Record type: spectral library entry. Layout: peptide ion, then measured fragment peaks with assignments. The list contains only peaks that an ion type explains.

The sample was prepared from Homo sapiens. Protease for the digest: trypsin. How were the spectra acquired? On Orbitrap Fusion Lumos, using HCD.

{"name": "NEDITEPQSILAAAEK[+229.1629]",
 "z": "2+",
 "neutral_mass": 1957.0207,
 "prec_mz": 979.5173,
 "mass": [201.123,216.098,226.082,226.118,227.065,230.170,244.092,295.140,312.156,313.152,330.164,342.095,359.120,376.276,487.311,505.316,555.245,576.361,647.392,718.430,831.512,944.596,1031.628,1159.683,1256.738,1486.827,1487.833],
 "height": [9,10,17,23,11,37,62,6,10,20,7,9,81,50,8,24,8,41,51,53,58,16,21,9,100,9,11],
 "ann": ["int. SI","a2","b2-H2O","int. PQ","b2-NH3","tag ion","b2","int. PQS-H2O","int. DIT-H2O","int. PQS","int. DIT","b3-NH3","b3","y1","y2-H2O","y2","b5-H2O","y3","y4","y5","y6","y7","y8","y9","y10","y12","y12 M+1"]}
Match confidence: firm

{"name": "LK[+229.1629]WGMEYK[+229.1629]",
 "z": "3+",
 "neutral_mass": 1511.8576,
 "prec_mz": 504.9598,
 "mass": [136.076,159.092,230.170,233.095,244.108,261.090,357.729,376.276,443.355,454.323,471.349,539.339,544.341,601.366,650.370,657.423,668.381,700.393,714.447,799.420,845.487,856.441],
 "height": [17,80,72,6,14,5,23,75,6,6,71,100,7,8,18,10,67,10,24,25,6,33],
 "ann": ["imm. Y","imm. W","tag ion","int. ME-CO","int. WG","int. ME","b4++","y1","a2","b2-NH3","b2","y2","int. K[+229.1629]W","int. K[+229.1629]WG","y3-H2O","b3","y3","y7++","b4","y4","b5","y5"]}
Match confidence: firm